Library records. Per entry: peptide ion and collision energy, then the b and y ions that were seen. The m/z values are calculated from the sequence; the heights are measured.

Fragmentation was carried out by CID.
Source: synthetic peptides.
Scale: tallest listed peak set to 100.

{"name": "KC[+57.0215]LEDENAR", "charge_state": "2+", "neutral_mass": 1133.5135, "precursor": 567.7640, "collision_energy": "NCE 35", "mz_array": [175.1190, 245.1244, 246.1561, 266.1334, 289.1329, 323.6469, 360.1990, 367.1592, 388.1682, 402.2169, 480.7082, 489.2416, 503.7166, 531.2595, 604.2686, 646.2865, 733.3111, 775.3291, 846.3952, 889.3720, 960.4091, 1006.4258], "intensity_array": [10, 2, 9, 1, 7, 3, 9, 1, 3, 4, 8, 35, 52, 14, 23, 22, 30, 5, 53, 2, 14, 100], "label": ["y1", "y4++", "y2", "b4++", "b2", "b5++", "y3", "y6++", "b6++", "b3", "b8++", "y4", "y8++", "b4", "y5", "b5", "y6", "b6", "y7", "b7", "b8", "y8"]}

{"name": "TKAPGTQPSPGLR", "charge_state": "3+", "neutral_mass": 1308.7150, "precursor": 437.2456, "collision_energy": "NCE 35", "mz_array": [151.0972, 173.1159, 175.1190, 221.6423, 228.1343, 230.1499, 265.1583, 278.6581, 288.2030, 301.1870, 313.6847, 342.6874, 345.2245, 377.7140, 391.2138, 398.2398, 428.2378, 442.2773, 455.2613, 483.2562, 505.2749, 529.3093, 540.7935, 556.3090, 568.3090, 604.8409, 626.3621, 684.3675, 754.4206, 781.4203, 868.4523, 912.4897, 965.5051, 1009.5425], "intensity_array": [1, 1, 2, 2, 1, 9, 1, 3, 1, 3, 57, 100, 2, 4, 4, 1, 12, 13, 3, 1, 5, 3, 8, 5, 1, 2, 87, 22, 1, 1, 1, 1, 1, 1], "label": ["b3++", "y3++", "y1", "y4++", "b5++", "b2", "y5++", "b6++", "y2", "b3", "y6++", "b7++", "y3", "y7++", "b8++", "b4", "y8++", "y4", "b5", "b10++", "y10++", "y5", "y11++", "b6", "b12++", "y12++", "y6", "b7", "y7", "b8", "b9", "y9", "b10", "y10"]}

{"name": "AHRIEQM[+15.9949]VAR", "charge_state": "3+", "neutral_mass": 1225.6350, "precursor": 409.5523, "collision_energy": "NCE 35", "mz_array": [173.1159, 175.1190, 183.1059, 209.1033, 239.6479, 246.1561, 304.1692, 310.6629, 345.2245, 365.2044, 368.1985, 375.1842, 431.7262, 441.7162, 478.2885, 491.2504, 492.2599, 509.7768, 526.7689, 578.3062, 607.3311, 620.3185, 735.3896, 749.3610, 862.4451, 882.4250, 981.4935], "intensity_array": [1, 5, 3, 20, 3, 12, 16, 2, 20, 36, 30, 2, 2, 22, 14, 10, 15, 100, 4, 17, 7, 6, 3, 2, 1, 1, 1], "label": ["y3++", "y1", "b3++", "b2", "b4++", "y2", "b5++", "y5++", "y3", "b3", "b6++", "y6++", "y7++", "b7++", "b4", "b8++", "y4", "y8++", "b9++", "y9++", "b5", "y5", "b6", "y6", "y7", "b7", "b8"]}

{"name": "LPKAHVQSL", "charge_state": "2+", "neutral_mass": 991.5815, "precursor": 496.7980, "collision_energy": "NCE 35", "mz_array": [211.1441, 219.1339, 274.1712, 323.7054, 327.6821, 339.2391, 347.1925, 387.7347, 391.7296, 410.2762, 431.2507, 440.2560, 446.2609, 547.3351, 583.3198, 646.4035, 654.3569, 774.4621, 782.4519, 861.4941, 879.5047], "intensity_array": [6, 13, 1, 1, 1, 6, 8, 49, 22, 7, 66, 100, 7, 17, 7, 27, 11, 24, 16, 3, 9], "label": ["b2", "y2", "b5++", "b6++", "y6++", "b3", "y3", "b7++", "y7++", "b4", "b8++", "y8++", "y4", "b5", "y5", "b6", "y6", "b7", "y7", "b8", "y8"]}

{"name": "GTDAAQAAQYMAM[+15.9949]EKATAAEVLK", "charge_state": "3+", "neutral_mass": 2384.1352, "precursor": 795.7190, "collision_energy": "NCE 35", "mz_array": [260.1969, 274.1034, 280.1761, 345.1405, 359.2653, 366.2185, 416.1776, 488.3079, 530.3058, 544.2361, 559.3450, 603.8235, 615.2733, 630.3821, 639.3421, 686.3104, 704.8624, 731.4298, 786.3940, 802.4669, 814.3690, 850.4233, 878.3875, 885.9419, 913.9060, 921.4604, 930.5618, 949.4246, 977.4323, 985.4897, 1013.9459, 1021.0083, 1056.5269, 1059.6045, 1063.4801, 1108.4728, 1114.0403, 1120.0221, 1164.5641, 1179.5099, 1206.6399, 1277.6770, 1326.5453, 1408.7174, 1455.5879], "intensity_array": [1, 3, 1, 7, 3, 1, 11, 1, 6, 11, 2, 26, 19, 4, 21, 10, 23, 6, 8, 3, 3, 29, 2, 96, 4, 99, 3, 2, 21, 100, 4, 55, 17, 4, 7, 3, 13, 1, 2, 3, 2, 1, 2, 1, 1], "label": ["y2", "b3", "y5++", "b4", "y3", "y7++", "b5", "y4", "y10++", "b6", "y5", "y11++", "b7", "y6", "y12++", "b8", "y13++", "y7", "y14++", "y8", "b9", "y15++", "b17++", "y16++", "b18++", "y17++", "y9", "b19++", "b10", "y18++", "b20++", "y19++", "y20++", "y10", "b21++", "b11", "y21++", "b22++", "y22++", "b12", "y11", "y12", "b13", "y13", "b14"]}

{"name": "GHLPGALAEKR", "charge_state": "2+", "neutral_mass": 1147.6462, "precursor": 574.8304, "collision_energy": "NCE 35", "mz_array": [175.1190, 195.0876, 267.1452, 303.2139, 308.1717, 323.6872, 344.2110, 359.2057, 372.7218, 405.2245, 421.2481, 432.2565, 462.2459, 477.7902, 503.2936, 533.2831, 546.3196, 616.3777, 646.3671, 687.4148, 717.4042, 744.4363, 841.4890, 846.4468, 954.5731, 974.5418, 1091.6320], "intensity_array": [1, 17, 1, 7, 37, 1, 1, 1, 1, 1, 2, 1, 1, 13, 2, 2, 3, 2, 2, 1, 1, 2, 100, 7, 13, 3, 1], "label": ["y1", "b2", "b6++", "y2", "b3", "b7++", "y6++", "b8++", "y7++", "b4", "y8++", "y3", "b5", "y9++", "y4", "b6", "y10++", "y5", "b7", "y6", "b8", "y7", "y8", "b9", "y9", "b10", "y10"]}

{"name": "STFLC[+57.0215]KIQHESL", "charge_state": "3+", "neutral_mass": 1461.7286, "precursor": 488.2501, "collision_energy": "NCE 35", "mz_array": [189.0870, 219.1339, 243.1214, 307.1506, 336.1554, 348.1765, 363.6927, 369.1862, 425.7282, 427.7402, 449.2395, 485.2354, 489.7575, 507.7555, 558.2869, 564.2975, 609.2701, 613.2940, 622.8082, 637.8317, 666.3243, 688.3556, 726.3781, 737.3651, 850.4492, 854.4730, 1014.5037], "intensity_array": [6, 1, 1, 1, 1, 1, 1, 1, 13, 1, 1, 1, 1, 9, 1, 19, 1, 2, 1, 100, 5, 2, 1, 1, 1, 1, 1], "label": ["b2", "y2", "y4++", "y5++", "b3", "y3", "y6++", "b6++", "b7++", "y7++", "b4", "y4", "b8++", "y8++", "b9++", "y9++", "b5", "y5", "b10++", "y10++", "b11++", "y11++", "y6", "b6", "b7", "y7", "y8"]}